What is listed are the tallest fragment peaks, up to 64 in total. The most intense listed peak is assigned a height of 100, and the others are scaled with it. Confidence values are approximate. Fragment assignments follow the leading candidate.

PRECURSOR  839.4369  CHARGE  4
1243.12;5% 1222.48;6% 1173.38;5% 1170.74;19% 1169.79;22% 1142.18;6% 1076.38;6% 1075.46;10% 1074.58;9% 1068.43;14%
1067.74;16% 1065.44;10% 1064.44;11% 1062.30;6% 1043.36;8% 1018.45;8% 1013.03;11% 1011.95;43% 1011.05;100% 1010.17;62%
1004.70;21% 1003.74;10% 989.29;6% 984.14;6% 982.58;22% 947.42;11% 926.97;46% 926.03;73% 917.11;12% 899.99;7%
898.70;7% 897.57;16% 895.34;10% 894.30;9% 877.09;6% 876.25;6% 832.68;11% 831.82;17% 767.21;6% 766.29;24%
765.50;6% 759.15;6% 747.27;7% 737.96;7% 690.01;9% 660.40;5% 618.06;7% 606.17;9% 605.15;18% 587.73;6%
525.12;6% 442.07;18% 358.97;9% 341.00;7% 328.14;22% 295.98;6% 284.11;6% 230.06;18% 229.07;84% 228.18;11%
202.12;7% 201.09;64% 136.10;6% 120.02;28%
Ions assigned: 284.11 (y2) | 341.00 (y3) | 442.07 (y4) | 605.15 (y5) | 737.96 (y13++) | 831.82 (y15++) | 897.57 (y16++) | 926.03 (y17++) | 982.58 (y18++) | 1011.05 (y19++) | 1067.74 (y20++) | 1169.79 (y22++) | 1243.12 (y23++) | 1010.17 (y28+++) | 229.07 (b2) | 328.14 (b3) | 917.11 (y17-H2O++) | 201.09 (a2) | 1074.58 (y9 or b10) | 120.02 (immonium F) | 136.10 (immonium Y) | 606.17 (y5 isotope)
First choice: DIVPSEQTFGFLGLGMMGSTIVKDLIYTGHK (firm)
Modifications: none
Chemical formula: C152H240N36O45S2
Monoisotopic mass: 3353.7040 Da
Matched intensity: 58%
Residues whose order the peaks leave open: D1-I2, P4-T8, G10-F11, M17-G18, S19-I26, H30-K31

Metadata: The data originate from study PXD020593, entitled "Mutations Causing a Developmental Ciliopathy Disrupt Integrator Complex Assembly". Species listed for the study: Drosophila melanogaster and Homo sapiens. Sample conditions: strain: S2. Cleaved with trypsin. Acquisition was done on Orbitrap Fusion. Expect fragment mass errors of up to 0.5 m/z.